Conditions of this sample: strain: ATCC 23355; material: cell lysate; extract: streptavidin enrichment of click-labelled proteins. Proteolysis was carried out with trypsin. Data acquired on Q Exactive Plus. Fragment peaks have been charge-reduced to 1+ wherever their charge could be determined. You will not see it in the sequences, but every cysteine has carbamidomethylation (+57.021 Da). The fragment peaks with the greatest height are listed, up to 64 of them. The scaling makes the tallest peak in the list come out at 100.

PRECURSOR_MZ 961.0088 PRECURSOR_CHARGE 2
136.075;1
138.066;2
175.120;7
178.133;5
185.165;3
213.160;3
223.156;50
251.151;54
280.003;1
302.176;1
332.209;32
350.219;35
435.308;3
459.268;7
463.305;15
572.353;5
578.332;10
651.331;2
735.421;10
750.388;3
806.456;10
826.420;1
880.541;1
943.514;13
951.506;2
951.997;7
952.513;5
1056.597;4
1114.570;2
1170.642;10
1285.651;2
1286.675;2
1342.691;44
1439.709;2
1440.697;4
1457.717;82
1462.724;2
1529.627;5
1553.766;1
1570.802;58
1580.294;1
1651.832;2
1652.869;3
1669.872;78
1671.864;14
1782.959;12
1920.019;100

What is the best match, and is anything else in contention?
HITINGDNLHAYLGVQR (99%)

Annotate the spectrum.
251.151 -> b2; 223.156 -> a2; 1342.691 -> y12; 943.514 -> y8; 735.421 -> y6; 1170.642 -> y10; 806.456 -> y7; 951.997 -> parent-H2O^2; 459.268 -> y4; 175.120 -> y1; 952.513 -> parent-H2O^2 13C; 572.353 -> y5; 1056.597 -> y9; 1440.697 -> y13-NH3 13C; 1652.869 -> y15-H2O; 1439.709 -> y13-NH3; 136.075 -> immonium Y

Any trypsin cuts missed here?
Zero missed sites.

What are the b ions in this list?
b2.

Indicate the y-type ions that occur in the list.
y1, y4, y5, y6, y7, y8, y9, y10 and y12.

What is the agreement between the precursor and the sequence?
A theoretical m/z of 961.0056 puts the error at +3.4 ppm.